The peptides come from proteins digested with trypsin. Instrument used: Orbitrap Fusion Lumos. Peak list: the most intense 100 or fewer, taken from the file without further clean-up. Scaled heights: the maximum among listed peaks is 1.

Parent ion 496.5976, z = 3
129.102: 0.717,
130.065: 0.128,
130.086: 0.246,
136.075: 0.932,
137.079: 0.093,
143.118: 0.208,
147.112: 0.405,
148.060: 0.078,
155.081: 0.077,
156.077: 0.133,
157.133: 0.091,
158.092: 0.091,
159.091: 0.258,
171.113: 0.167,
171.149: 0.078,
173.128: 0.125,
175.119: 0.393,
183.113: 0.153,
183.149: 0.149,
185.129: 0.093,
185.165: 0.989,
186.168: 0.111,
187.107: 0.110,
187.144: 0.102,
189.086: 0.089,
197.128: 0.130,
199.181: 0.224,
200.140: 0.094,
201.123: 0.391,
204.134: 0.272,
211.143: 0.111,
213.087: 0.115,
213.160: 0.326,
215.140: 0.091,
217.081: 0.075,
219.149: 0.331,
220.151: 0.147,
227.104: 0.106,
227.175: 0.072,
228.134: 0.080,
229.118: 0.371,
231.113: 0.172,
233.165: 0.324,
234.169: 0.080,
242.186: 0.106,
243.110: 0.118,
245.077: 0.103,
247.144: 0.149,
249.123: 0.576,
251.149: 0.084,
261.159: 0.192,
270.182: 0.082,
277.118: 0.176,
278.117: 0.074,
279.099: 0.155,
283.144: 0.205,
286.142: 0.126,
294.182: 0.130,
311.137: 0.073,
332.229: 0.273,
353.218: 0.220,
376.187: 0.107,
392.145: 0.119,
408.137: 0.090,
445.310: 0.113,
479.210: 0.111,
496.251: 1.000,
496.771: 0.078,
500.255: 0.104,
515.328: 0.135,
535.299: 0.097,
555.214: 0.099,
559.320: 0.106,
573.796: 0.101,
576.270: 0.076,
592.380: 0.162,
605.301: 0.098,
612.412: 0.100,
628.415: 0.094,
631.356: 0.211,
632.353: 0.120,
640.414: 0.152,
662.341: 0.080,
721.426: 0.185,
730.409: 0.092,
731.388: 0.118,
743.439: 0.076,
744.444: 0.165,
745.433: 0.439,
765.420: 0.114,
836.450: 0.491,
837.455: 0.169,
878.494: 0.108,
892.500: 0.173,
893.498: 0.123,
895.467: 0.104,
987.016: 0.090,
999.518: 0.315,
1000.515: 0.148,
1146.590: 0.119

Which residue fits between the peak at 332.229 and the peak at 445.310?
The spacing comes out at 113.081. That corresponds to leucine or isoleucine (L/I), residue mass 113.084.

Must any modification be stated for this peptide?
None.

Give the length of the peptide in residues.
Residue count: 12.

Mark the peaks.
147.11 → y1
204.13 → y2
332.23 → y3
445.31 → y4
592.38 → y5
721.43 → y6
836.45 → y7
999.52 → y8
500.26 → y8++
1146.59 → y9
573.80 → y9++
213.16 → b2
129.10 → y1-H2O
130.09 → y1-NH3
187.11 → y2-NH3
662.34 → b11-H2O++
185.17 → a2
376.19 → internal VEF
392.15 → internal DEF
408.14 → internal YDE
136.08 → Imm-Y
137.08 → Imm-Y isotope
186.17 → a2 isotope
837.46 → y7 isotope
1000.52 → y8 isotope

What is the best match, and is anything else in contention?
IVEFYDEFLKGK (very high, 99%)

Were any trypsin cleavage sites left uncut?
Cleavage did not occur after K10; the total is 1.

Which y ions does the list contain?
y1, y2, y3, y4, y5, y6, y7, y8 and y9.

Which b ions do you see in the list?
b2.

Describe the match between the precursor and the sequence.
That is an error of +0.1 ppm, since the calculated m/z is 496.5975.